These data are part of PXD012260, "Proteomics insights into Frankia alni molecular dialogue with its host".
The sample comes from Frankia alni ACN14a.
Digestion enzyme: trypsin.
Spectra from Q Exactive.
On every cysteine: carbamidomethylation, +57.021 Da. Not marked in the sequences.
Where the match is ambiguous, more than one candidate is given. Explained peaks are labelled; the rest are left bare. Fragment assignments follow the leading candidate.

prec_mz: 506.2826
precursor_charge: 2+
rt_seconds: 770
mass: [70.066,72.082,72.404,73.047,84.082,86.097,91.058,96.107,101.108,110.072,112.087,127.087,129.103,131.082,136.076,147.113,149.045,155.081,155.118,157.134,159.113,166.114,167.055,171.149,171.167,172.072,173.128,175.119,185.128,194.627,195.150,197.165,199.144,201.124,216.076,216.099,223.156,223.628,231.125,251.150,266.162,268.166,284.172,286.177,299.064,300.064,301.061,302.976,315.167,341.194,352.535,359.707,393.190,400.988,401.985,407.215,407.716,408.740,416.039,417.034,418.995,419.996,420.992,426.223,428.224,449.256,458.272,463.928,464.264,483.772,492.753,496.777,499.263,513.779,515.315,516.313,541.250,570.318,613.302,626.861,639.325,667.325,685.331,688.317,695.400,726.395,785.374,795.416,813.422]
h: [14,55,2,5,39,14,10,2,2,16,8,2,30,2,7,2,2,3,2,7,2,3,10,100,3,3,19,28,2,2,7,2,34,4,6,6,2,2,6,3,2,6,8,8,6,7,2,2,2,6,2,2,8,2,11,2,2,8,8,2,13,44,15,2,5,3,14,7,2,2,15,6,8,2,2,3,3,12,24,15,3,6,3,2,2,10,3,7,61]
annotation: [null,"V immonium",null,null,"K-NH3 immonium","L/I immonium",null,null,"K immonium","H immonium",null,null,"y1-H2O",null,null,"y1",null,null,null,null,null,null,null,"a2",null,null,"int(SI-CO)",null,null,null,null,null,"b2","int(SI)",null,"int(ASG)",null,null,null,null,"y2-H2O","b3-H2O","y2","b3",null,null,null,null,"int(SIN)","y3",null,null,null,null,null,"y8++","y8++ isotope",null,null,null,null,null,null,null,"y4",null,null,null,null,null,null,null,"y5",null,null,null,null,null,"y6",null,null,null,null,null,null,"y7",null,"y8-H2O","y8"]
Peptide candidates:
1. VVSINASGHK (0.99)
Elemental formula: C43H74N14O14 | Mass error: -0.2 ppm | Bonds covered: 8 of 9 | Protein match: Glutamate decarboxylase (gadB, Q0RTP2) | Taxon: Frankia alni | Observed mass: 1010.551 Da | Residues whose order the peaks leave open: none